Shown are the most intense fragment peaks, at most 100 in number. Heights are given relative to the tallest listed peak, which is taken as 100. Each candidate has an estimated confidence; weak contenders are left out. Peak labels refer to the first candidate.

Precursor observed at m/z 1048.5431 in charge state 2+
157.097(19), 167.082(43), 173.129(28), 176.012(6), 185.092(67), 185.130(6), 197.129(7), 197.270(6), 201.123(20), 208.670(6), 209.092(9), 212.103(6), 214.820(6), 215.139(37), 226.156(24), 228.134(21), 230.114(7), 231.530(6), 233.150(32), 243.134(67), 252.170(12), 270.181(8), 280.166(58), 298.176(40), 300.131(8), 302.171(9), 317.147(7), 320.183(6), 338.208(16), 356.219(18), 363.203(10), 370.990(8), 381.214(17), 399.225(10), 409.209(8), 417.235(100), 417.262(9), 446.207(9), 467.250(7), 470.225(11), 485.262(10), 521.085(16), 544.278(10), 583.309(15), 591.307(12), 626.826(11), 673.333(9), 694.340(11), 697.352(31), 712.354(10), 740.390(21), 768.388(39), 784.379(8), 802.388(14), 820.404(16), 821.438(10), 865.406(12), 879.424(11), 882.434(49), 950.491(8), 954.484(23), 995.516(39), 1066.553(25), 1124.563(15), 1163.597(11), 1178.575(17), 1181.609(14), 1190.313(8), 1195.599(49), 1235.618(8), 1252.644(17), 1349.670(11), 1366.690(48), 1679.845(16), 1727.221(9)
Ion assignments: a2 215.139, y2 233.150, b2 243.134, int PSI-18 280.166, int PSI 298.176, int NAN 300.131, y3-18 302.171, y3 320.183, b3-18 338.208, b3 356.219, y4-18 399.225, y4 417.235, b4-18 467.250, int PKED 470.225, b4 485.262, int PKEDI 583.309, b10^2 591.307, b11^2 626.826, int PKEDIN 697.352, b13^2 740.390, b7-18 821.438, b8 954.484, b10-18 1163.597, b10 1181.609, b11-17 1235.618, b11 1252.644, b12-17 1349.670, b12 1366.690, b15 1679.845
Peptide: EILEPKEDINANIAEPSIT
P(correct): 0.99
Elemental formula: C91H150N22O34
Theoretical neutral mass: 2095.0685 Da
Intensity explained: 47%
Bond coverage: 11 of 18
Species: Caenorhabditis elegans
Observed mass: 2095.072 Da
Specificity: one end was not made by the enzyme
Order not shown by the fragments: E1-I2, P5-D8, I9-N10, A14-E15, I18-T19

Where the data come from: The biological source of the sample is Caenorhabditis elegans. Experimental condition: strain: syp-4::ha(ie29); gfp::cosa-1(meIs8); genotype: HA-tagged SYP-4, GFP-tagged COSA-1; material: meiotic nuclei from germline; time: young adult (48 hours after L1); medium: peptone-enriched nematode growth medium with E. coli OP50; treatment: bait: anti-HA antibody (SYP-4::HA); extract: anti-HA immunoprecipitation, in-gel digestion. Proteins were cut into peptides with chymotrypsin.